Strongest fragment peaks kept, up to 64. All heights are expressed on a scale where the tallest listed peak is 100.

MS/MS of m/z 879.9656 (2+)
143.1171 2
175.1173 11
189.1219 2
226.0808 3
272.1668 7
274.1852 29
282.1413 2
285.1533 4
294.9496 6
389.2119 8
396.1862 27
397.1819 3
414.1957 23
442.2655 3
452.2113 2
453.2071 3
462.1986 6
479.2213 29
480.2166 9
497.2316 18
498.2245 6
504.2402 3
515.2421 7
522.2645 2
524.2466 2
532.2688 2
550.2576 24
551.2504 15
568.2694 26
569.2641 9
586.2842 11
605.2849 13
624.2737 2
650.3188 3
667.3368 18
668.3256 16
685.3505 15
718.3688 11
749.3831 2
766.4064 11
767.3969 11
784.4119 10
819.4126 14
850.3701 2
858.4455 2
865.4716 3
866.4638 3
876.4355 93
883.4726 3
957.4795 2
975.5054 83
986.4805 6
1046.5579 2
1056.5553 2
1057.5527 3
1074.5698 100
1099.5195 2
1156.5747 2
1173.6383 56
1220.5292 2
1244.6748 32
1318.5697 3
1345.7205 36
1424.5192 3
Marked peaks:
m/z 175.1173: y1
m/z 274.1852: y2
m/z 389.2119: y3
m/z 396.1862: b3-H2O
m/z 414.1957: b3
m/z 497.2316: b4-H2O
m/z 504.2402: y4
m/z 515.2421: b4
m/z 568.2694: b5-H2O
m/z 586.2842: b5
m/z 605.2849: y5
m/z 667.3368: b6-H2O
m/z 668.3256: b6-NH3
m/z 685.3505: b6
m/z 718.3688: y6
m/z 766.4064: b7-H2O
m/z 784.4119: b7
m/z 819.4126: y7
m/z 865.4716: b8-H2O
m/z 866.4638: b8-NH3
m/z 876.4355: y8
m/z 975.5054: y9
m/z 1056.5553: y10-H2O
m/z 1057.5527: y10-NH3
m/z 1074.5698: y10
m/z 1173.6383: y11
m/z 1244.6748: y12
m/z 1345.7205: y13
Best hit: [+42.0106]-ENKTAVVVGTITDDVR, probability 0.60 / ENK[+42.0106]TAVVVGTITDDVR, probability 0.40
Same sequence; the site is what is uncertain.
Species: Homo sapiens; Neutral mass: 1757.917 Da

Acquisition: Sample source (organism): Homo sapiens. A COFRADIC protocol is applied to enrich ubiquitinated peptides from a native human Jurkat cell lysate and map endogenous ubiquitination sites without tagged ubiquitin or remnant antibodies. A single lysate was processed and its COFRADIC fractions were analysed separately by LC-MS/MS. Protein amino groups acetylated, ubiquitin removed by USP2 catalytic core, freed lysine amines chemically tagged; ubiquitinated peptides isolated by COFRADIC fractionation; LC-MS/MS on Q Exactive. The sample: run type: fraction series; strain: Jurkat; material: cell lysate; extract: ubiquitinated peptides (COFRADIC enrichment); method: Q Exactive. Protease for the digest: trypsin. The experiment used HCD for fragmentation.